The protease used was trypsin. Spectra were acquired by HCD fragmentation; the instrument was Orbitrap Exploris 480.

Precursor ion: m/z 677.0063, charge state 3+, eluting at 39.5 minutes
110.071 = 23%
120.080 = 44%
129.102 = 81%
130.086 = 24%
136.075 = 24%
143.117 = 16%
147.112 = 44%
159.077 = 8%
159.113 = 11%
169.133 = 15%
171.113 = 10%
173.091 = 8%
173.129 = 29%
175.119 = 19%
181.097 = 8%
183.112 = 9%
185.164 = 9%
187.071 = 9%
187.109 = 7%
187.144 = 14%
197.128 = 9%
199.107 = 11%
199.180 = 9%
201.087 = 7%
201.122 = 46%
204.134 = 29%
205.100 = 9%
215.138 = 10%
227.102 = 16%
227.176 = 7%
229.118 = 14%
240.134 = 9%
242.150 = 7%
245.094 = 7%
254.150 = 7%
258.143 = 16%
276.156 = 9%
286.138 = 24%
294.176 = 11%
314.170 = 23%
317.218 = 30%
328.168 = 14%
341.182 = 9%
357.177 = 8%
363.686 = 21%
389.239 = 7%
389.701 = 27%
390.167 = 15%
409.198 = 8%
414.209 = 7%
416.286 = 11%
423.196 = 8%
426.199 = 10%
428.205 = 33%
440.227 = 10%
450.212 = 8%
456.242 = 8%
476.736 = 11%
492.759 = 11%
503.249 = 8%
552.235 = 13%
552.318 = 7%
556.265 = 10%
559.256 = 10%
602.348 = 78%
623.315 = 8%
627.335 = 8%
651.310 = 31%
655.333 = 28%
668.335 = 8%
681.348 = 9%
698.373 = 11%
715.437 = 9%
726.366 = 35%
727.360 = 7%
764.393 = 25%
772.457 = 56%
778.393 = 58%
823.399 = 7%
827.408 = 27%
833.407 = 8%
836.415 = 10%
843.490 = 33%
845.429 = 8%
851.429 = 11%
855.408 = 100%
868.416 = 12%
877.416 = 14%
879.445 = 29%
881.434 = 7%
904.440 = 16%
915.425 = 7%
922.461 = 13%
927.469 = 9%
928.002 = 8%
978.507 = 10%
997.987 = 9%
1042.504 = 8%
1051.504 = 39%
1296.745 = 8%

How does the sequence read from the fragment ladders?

Precursor m/z = 677.0063, charge = 3+, neutral mass = 2027.997 Da.

Starting from water plus a proton (19.018), the y series reads from the C-terminus:
y1 147.112: +128.094 = K
y2 276.156: +129.044 = E
y3 389.239: +113.083 = L/I
y5 681.348: +292.109 = a mass that would fit E + Y
y6 778.393: +97.045 = P
y7 879.445: +101.052 = T
y8 978.507: +99.062 = V
End of the y ladder to MH+: 1050.50 = a gap (residues unknown)

The b-ion series, read from the N-terminus, with a start of 1.007 (one proton):
b2 229.118: +228.111 = a mass that would fit D + L/I, or E + V, or M + P
b? 552.235: +323.117 = a gap (residues unknown)
b? 651.310: +99.075 = V
b? 764.393: +113.083 = L/I
b? 851.429: +87.036 = S
b? 922.461: +71.032 = A
b? 1051.504: +129.043 = E

That gives <228.111><323.117>VLSAEVTP<292.109>LEK; these steps do not settle the rest. L stands for leucine or isoleucine, which have the same mass.

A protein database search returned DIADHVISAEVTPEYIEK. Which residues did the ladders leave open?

The gap of 228.111 is DI, calculated 228.111.
The gap of 323.117 is ADH, calculated 323.123.
The gap of 292.109 is EY, calculated 292.106.
Total: 2028.005 Da calculated, 2027.997 Da from the precursor.

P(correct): 99%
Annotated peaks: 110.071: imm H, 129.102: y(1)-H2O+, 130.086: y(1)-NH3+, 136.075: imm Y, 147.112: y(1)+, 201.122: a(2)+, 229.118: b(2)+, 258.143: y(2)-H2O+, 276.156: y(2)+, 341.182: y(5)++, 389.239: y(3)+, 389.701: y(6)++, 390.167: int(PEY), 423.196: int(ADHV), 440.227: y(7)++, 503.249: int(PEYI), 552.235: b(5)+, 623.315: a(6)+, 651.310: b(6)+, 681.348: y(5)+, 764.393: b(7)+, 778.393: y(6)+, 833.407: b(8)-H2O+, 851.429: b(8)+, 868.416: b(16)-H2O++, 879.445: y(7)+, 904.440: b(9)-H2O+, 922.461: b(9)+, 978.507: y(8)+, 1051.504: b(10)+